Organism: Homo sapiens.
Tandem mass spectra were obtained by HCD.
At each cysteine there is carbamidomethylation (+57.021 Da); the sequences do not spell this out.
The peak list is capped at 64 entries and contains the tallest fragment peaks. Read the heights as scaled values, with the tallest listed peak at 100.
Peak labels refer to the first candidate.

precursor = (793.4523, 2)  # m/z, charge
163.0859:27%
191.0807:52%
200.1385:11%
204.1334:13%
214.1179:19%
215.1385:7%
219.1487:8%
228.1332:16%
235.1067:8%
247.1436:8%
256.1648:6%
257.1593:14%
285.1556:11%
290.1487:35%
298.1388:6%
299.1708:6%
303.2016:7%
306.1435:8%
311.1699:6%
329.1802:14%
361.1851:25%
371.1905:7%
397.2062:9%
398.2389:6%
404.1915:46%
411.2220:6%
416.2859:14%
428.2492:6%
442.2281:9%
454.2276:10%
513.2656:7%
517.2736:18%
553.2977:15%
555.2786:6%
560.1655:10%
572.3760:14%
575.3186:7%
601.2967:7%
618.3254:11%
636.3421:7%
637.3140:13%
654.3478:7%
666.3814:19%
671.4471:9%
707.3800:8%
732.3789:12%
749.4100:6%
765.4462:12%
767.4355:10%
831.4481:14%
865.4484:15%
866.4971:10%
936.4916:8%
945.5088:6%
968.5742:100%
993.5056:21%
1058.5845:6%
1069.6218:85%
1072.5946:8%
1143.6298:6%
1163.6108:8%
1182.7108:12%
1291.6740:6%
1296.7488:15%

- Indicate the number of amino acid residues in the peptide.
  Peptide length = 15 residues.

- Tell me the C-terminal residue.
  K, that is, lysine.

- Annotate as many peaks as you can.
  204.1334,y2
303.2016,y3
416.2859,y4
572.3760,y6
671.4471,y7
968.5742,y10
1069.6218,y11
1182.7108,y12
1296.7488,y13
191.0807,b1
290.1487,b2
404.1915,b3
517.2736,b4
618.3254,b5
601.2967,b5-NH3
163.0859,a1
200.1385,int NI-CO
214.1179,int VN
215.1385,int IT
228.1332,int NI
256.1648,int VGV
298.1388,int PAE
311.1699,int NIT-H2O
329.1802,int NIT
397.2062,int PAEV
428.2492,int VNIT
454.2276,int PAEVG
553.2977,int PAEVGV

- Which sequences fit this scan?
  [Carbamyl]-FVNITPAEVGVLVGK - 0.99

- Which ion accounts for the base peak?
  You are looking at y10 at m/z 968.5742, which corresponds to the last 10 residues (PAEVGVLVGK), charge 1+.

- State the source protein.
  Profilin-1 (PFN1, P07737), residues 40 to 54.